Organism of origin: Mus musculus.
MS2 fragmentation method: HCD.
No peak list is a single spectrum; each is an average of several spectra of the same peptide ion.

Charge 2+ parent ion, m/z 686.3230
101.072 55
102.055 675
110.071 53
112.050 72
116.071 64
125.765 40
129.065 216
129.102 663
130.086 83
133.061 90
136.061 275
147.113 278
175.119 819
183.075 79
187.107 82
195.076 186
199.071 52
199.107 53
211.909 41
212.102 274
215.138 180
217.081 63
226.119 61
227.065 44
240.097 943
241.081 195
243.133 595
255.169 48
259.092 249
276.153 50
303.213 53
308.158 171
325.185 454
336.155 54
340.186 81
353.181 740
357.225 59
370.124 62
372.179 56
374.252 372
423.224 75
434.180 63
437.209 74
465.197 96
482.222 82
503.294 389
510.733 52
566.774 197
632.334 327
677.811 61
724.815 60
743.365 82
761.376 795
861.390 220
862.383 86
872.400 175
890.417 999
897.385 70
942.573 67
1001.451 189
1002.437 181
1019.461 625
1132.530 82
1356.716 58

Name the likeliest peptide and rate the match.
E[Glu->pyro-Glu]QLEEEEEAKR 99%

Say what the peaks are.
- 890.417: y7
- 240.097: b2
- 175.119: y1
- 761.376: y6
- 353.181: b3
- 102.055: imm E
- 1019.461: y8
- 243.133: LE internal
- 325.185: a3
- 503.294: y4
- 374.252: y3
- 632.334: y5
- 212.102: a2
- 259.092: EE internal
- 566.774: y9++
- 241.081: EE-H2O internal
- 1001.451: y8-H2O
- 1002.437: y8-NH3
- 215.138: LE-CO internal
- 872.400: y7-H2O
- 308.158: y5-NH3++
- 465.197: b4-NH3
- 743.365: y6-H2O
- 482.222: b4
- 677.811: p-NH3++
- 357.225: y3-NH3
- 372.179: LEE internal
- 101.072: imm Q
- 336.155: b3-NH3
- 303.213: y2

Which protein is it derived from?
Myosin-9 (Myh9, Q8VDD5), residues 1343 to 1353.